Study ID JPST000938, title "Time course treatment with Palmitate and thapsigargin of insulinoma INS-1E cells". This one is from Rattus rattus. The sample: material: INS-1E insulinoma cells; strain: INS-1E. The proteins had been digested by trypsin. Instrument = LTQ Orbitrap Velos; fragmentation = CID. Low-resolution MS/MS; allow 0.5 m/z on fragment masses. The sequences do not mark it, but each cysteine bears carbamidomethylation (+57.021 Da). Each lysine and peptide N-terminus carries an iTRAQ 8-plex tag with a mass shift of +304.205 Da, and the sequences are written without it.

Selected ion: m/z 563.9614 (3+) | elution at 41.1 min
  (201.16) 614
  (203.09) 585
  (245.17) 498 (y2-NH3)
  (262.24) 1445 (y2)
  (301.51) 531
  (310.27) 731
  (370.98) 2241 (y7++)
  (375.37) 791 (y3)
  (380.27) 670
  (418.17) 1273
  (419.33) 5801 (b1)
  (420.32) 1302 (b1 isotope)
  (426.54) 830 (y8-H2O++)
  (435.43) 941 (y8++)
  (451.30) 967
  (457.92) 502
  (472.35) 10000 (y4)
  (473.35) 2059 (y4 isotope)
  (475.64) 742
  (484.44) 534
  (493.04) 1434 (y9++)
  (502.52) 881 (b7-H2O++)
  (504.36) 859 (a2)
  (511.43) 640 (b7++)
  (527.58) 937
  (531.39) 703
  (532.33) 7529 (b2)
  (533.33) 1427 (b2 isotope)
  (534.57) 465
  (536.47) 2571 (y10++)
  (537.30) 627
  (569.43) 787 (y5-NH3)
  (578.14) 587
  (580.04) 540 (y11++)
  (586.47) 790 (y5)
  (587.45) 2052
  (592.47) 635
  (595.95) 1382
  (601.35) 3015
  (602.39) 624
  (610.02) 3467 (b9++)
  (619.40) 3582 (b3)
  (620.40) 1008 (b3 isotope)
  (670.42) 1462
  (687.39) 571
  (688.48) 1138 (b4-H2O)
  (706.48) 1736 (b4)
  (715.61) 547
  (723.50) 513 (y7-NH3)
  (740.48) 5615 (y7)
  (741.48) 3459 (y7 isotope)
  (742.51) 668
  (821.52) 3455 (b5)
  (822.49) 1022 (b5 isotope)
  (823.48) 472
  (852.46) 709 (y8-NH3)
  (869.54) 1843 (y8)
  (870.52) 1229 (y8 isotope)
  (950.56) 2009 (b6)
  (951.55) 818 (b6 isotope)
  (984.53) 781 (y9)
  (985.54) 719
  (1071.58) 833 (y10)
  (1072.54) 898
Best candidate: NLSSDEAT(-h2o)NPISR
ID confidence: 0.40
Runners-up: something else (0.60)
Observed mass: 1688.862 Da